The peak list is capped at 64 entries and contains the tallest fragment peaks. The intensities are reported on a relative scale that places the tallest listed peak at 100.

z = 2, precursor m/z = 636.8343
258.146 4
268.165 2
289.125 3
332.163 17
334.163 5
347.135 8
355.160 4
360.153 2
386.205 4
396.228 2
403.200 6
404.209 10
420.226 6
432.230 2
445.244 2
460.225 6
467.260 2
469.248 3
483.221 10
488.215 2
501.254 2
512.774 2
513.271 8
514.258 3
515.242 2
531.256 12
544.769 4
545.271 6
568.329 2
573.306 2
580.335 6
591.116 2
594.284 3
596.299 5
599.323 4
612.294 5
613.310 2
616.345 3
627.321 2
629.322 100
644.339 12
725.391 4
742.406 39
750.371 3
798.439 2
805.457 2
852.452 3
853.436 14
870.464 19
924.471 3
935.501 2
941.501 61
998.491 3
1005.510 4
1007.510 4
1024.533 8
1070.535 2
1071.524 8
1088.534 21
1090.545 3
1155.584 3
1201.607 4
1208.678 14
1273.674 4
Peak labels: 258.146 y(2)-NH3+, 268.165 b(3)-CH4SO+, 332.163 b(3)+, 347.135 M[+15.9949]AQ internal, 355.160 PQE internal, 386.205 y(3)-H2O+, 403.200 b(4)+, 404.209 y(3)+, 467.260 b(5)-CH4SO+, 512.774 y(9)-CH4SO++, 514.258 y(4)-H2O+, 515.242 y(4)-NH3+, 531.256 b(5)+, 544.769 y(9)++, 612.294 y(5)-NH3+, 616.345 a(6)+, 629.322 y(5)+, 644.339 b(6)+, 742.406 y(6)+, 805.457 b(8)-CH4SO+, 852.452 y(7)-H2O+, 853.436 y(7)-NH3+, 870.464 y(7)+, 924.471 y(8)-NH3+, 941.501 y(8)+, 998.491 b(9)+, 1024.533 y(9)-CH4SO+, 1088.534 y(9)+, 1201.607 y(10)+
Best hit: AIM[+15.9949]AQLPQEQK
Est. probability: 99%
Modified residues: oxidation on M3 | Elemental formula: C54H93N15O18S | Calculated monoisotopic mass: 1271.6544 Da | Mass error: -0.3 ppm | Bond coverage: 8 of 10 | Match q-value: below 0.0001 | Protein's organism: Homo sapiens | Observed mass: 1271.654 Da | Residues the ladder does not order: P7-Q8, Q10-K11

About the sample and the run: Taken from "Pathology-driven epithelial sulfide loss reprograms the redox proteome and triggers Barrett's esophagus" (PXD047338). Taxonomy: Homo sapiens. Protease used: trypsin. Data were collected on timsTOF Pro 2.